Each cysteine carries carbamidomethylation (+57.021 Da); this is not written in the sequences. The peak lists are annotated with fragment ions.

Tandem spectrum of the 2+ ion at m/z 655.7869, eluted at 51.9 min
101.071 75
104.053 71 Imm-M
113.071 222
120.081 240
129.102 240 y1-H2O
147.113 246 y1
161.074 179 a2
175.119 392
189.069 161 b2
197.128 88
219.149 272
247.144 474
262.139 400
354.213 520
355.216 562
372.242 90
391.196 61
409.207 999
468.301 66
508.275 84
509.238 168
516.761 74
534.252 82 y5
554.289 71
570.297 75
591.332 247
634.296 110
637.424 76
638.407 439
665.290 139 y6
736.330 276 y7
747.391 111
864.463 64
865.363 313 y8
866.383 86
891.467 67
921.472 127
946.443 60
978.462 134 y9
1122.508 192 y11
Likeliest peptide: GMGSLEAMENGSK [secure, 99%]
Modified residues: none | Error: -3.8 ppm | Bond coverage: 7 of 12 | Neutral mass: 1309.559 Da | Order taken from the database: G1-M2, G3-S4, E9-S12

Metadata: Proteins were cut into peptides with trypsin. Spectra from Orbitrap Exploris 480, fragmentation method HCD.